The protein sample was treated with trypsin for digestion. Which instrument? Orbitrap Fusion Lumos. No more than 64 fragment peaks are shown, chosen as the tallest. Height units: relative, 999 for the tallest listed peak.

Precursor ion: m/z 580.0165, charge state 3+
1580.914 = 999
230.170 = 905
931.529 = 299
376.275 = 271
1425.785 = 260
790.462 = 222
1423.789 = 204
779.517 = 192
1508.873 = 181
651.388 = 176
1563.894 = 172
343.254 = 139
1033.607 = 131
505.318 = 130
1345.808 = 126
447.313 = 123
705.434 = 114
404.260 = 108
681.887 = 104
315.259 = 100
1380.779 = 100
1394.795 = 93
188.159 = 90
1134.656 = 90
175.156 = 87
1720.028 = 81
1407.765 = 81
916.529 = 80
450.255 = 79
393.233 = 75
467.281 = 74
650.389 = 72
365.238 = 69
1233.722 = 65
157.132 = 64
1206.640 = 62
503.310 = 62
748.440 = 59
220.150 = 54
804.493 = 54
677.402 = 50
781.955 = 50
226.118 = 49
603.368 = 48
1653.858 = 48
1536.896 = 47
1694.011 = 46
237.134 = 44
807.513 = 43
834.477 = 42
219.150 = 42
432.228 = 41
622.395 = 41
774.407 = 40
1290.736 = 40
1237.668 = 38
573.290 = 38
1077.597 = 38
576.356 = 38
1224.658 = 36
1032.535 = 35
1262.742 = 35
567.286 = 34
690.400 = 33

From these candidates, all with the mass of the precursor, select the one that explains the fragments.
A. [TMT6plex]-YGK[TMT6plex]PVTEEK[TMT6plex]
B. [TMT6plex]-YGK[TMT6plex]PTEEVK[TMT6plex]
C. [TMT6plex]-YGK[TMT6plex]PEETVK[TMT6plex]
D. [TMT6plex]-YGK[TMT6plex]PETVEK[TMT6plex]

Option D. b and y ions matched in the spectrum: 11 for A, 11 for B, 11 for C and 14 for D.

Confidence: 99%
Explained peaks: 376.275 [y1], 505.318 [y2], 705.434 [y4], 834.477 [y5], 931.529 [y6], 1345.808 [y8], 393.233 [b1], 450.255 [b2], 807.513 [b3], 404.260 [b3(2+)], 1033.607 [b5], 1134.656 [b6], 1233.722 [b7], 681.887 [b8(2+)], 365.238 [a1], 779.517 [a3], 230.170 [intact tag]